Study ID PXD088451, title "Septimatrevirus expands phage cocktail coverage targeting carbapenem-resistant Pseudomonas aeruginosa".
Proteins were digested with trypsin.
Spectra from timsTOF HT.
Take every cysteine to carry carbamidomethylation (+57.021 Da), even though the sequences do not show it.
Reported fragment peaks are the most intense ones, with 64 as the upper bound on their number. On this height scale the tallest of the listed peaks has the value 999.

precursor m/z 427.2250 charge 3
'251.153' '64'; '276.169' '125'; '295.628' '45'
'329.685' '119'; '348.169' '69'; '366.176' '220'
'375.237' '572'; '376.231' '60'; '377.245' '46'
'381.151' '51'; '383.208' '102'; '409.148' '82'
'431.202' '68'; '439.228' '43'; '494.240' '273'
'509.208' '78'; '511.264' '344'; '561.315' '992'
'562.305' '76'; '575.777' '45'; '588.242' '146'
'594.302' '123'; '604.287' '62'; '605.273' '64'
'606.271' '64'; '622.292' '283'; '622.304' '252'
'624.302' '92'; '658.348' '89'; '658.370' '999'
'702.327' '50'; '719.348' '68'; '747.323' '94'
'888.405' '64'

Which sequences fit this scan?
IHDQQPWVTR - 99%

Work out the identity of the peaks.
y5 658.370
y4 561.315
y3 375.237
internal QPWV 511.264
b5 622.292
b4 494.240
b3 366.176
y2 276.169
a5 594.302
y5^2 329.685
internal PWV 383.208
internal HDQQ 509.208
b3-H2O 348.169
b6 719.348
b2 251.153
b7-NH3 888.405
b5-NH3 605.273
b5-H2O 604.287
internal HDQ 381.151
b6-NH3 702.327

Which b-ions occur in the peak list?
b2, b3, b4, b5 and b6.

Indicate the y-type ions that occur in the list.
y2, y3, y4 and y5.